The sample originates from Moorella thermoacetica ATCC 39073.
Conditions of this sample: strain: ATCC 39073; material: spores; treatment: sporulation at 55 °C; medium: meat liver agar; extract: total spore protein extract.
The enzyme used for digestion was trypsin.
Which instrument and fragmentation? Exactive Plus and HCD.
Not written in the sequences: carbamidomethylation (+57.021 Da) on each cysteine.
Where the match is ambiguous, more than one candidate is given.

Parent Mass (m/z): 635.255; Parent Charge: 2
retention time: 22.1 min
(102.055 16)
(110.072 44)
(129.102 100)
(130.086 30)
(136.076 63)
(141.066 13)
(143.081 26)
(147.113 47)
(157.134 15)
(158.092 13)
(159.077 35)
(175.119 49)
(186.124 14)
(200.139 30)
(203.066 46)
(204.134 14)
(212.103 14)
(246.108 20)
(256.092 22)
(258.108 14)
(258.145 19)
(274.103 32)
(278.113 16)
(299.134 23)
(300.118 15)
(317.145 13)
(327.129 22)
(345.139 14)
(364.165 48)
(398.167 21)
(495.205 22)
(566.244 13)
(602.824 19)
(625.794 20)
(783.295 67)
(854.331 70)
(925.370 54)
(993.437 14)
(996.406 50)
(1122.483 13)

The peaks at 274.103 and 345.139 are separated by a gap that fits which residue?
Observed difference: 71.036. Matching residue: alanine (A). Residue mass: 71.037.

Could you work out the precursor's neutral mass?
Neutral mass: 1268.495 Da; formula: (m/z − 1.00728) × 2.

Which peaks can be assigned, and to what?
147.113,y1
204.134,y2
364.165,y3
495.205,y4
566.244,y5
783.295,y7
854.331,y8
925.370,y9
996.406,y10
203.066,b2
274.103,b3
345.139,b4
129.102,y1-H2O
130.086,y1-NH3
186.124,y2-H2O
256.092,b3-H2O
327.129,b4-H2O
398.167,b5-H2O
246.108,a3
317.145,a4
143.081,int. AA
258.108,int. DAA

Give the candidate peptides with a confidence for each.
SDAAAAGCAMCGK (confident, 99%)